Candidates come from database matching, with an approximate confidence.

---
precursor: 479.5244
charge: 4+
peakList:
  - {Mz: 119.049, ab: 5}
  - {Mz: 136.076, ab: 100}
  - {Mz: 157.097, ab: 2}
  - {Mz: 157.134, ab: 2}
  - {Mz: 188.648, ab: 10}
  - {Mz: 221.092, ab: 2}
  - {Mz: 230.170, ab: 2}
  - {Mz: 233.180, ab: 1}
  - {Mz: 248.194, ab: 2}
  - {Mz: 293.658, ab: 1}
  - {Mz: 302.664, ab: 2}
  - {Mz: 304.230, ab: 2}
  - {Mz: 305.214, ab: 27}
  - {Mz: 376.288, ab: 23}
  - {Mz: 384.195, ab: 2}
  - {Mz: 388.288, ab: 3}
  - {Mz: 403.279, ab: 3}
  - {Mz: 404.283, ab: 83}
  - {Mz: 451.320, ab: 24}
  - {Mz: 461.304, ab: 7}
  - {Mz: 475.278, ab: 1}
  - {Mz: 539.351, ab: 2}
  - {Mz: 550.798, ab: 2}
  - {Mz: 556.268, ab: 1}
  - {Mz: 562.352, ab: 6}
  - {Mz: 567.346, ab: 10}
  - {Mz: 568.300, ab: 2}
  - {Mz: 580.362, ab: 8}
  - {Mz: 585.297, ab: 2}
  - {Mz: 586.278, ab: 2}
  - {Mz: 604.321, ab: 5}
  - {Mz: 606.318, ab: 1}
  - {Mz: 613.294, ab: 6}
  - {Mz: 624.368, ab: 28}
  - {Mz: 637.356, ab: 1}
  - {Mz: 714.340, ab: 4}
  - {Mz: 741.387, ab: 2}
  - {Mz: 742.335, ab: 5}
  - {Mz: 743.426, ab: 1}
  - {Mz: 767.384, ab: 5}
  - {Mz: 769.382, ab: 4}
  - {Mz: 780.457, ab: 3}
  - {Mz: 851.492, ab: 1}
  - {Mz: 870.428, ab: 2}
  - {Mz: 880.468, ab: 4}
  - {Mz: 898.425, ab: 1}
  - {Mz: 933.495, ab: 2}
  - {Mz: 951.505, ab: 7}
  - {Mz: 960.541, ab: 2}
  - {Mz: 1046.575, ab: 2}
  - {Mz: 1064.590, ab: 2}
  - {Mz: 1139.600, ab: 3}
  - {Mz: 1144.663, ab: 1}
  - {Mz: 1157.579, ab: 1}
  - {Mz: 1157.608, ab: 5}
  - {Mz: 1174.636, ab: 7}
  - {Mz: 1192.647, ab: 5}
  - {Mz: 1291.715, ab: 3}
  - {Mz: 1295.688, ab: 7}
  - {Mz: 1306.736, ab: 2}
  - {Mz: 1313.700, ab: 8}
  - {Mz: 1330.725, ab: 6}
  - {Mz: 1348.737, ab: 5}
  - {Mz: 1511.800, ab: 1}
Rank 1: (tmtpro)-VYGVGALALYEK(tmtpro) with an aluminium ion in place of three protons (+23.958 Da); the site is not settled 90%
Organism: Python bivittatus; Precursor neutral mass: 1914.068 Da
Labelled peaks: imm(Y) 136.076, GV internal 157.097, YG internal 221.092, y2-H2O^2+ 293.658, y2^2+ 302.664, whole tag 305.214, a1 376.288, y3^2+ 384.195, b1 404.283, y1 451.320, a2 539.351, b2 567.346, y2 604.321, b3 624.368, y9-H2O^2+ 637.356, y3 767.384, b5 780.457, b6 851.492, y4 880.468, y5-H2O 933.495, y5 951.505, y6-H2O 1046.575, y6 1064.590, y8-H2O 1174.636, y8 1192.647, y9 1291.715, y10-H2O 1330.725, y10 1348.737, y11 1511.800

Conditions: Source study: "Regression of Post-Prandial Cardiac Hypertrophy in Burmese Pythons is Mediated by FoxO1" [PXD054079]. Biological source: Python bivittatus. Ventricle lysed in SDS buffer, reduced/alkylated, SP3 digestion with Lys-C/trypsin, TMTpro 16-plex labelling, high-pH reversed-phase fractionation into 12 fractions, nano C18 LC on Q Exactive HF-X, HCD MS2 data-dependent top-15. The sample: material: heart ventricle tissue; mixed: pooled feeding timepoints (TMT multiplex). The peptides come from proteins digested with trypsin. Tandem mass spectra were obtained on Q Exactive HF-X. Fragment m/z values are singly charged equivalents where a charge could be assigned, and as recorded otherwise.